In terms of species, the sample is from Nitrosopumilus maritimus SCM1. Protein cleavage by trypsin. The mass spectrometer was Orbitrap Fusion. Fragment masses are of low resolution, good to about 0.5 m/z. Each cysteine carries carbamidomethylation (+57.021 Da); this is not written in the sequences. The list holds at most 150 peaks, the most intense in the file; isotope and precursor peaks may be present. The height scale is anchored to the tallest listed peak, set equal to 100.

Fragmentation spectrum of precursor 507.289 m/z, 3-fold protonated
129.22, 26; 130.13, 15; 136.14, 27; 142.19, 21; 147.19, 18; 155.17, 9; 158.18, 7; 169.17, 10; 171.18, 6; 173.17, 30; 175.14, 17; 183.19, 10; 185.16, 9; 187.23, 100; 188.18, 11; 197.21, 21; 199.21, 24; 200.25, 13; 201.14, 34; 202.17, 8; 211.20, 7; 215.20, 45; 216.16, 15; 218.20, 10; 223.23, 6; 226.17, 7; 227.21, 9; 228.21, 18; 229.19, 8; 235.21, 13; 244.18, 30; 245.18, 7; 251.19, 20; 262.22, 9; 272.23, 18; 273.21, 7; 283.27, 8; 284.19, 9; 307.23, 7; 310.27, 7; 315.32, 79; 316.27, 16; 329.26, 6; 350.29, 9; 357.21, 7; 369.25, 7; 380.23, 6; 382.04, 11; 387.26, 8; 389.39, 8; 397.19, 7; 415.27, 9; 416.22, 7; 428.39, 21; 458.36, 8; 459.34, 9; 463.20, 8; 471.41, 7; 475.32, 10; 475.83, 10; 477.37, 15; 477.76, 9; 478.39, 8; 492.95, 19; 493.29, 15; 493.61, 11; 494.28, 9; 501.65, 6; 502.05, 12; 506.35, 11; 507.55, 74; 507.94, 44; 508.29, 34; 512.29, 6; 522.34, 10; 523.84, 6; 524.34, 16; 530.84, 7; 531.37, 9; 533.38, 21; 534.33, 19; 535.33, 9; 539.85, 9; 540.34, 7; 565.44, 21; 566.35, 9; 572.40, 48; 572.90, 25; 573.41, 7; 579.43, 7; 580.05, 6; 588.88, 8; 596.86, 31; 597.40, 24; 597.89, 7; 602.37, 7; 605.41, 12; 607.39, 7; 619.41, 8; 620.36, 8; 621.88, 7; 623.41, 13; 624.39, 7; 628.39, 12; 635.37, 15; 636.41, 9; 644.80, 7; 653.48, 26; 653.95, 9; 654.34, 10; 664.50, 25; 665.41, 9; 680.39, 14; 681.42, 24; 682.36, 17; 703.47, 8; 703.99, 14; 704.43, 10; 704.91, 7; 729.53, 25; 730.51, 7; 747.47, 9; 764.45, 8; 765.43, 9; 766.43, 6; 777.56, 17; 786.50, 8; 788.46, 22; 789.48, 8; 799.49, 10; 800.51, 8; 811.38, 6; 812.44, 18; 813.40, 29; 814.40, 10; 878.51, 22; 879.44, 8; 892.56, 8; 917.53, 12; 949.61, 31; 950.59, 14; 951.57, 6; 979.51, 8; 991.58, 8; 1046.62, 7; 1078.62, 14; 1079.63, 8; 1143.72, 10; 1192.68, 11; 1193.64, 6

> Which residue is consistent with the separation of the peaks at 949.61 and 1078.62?
The two peaks differ by 129.01; this matches glutamate (E), residue mass 129.04.

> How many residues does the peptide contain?
Number of residues: 14.

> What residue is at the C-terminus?
That is lysine (K).

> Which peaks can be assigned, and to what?
147.19: y1, 218.20: y2, 315.32: y3, 158.18: y3^2, 428.39: y4, 565.44: y5, 283.27: y5^2, 664.50: y6, 777.56: y7, 389.39: y7^2, 892.56: y8, 949.61: y9, 475.32: y9^2, 1078.62: y10, 539.85: y10^2, 1192.68: y11, 596.86: y11^2, 653.48: y12^2, 703.99: y13^2, 215.20: b2, 628.39: b6, 129.22: y1-H2O, 197.21: b2-H2O, 310.27: b3-H2O, 187.23: a2, 566.35: y5 13C, 665.41: y6 13C, 950.59: y9 13C, 1079.63: y10 13C, 1193.64: y11 13C

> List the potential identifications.
ITLNEGDIVHIPAK
Match confidence: 0.99

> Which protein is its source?
Cupin 2 conserved barrel domain protein (Nmar_1022, A9A3I6), residues 92 to 105.

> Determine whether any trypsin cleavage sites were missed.
There are none.

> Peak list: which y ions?
y1, y2, y3, y4, y5, y6, y7, y8, y9, y10, y11, y12 and y13.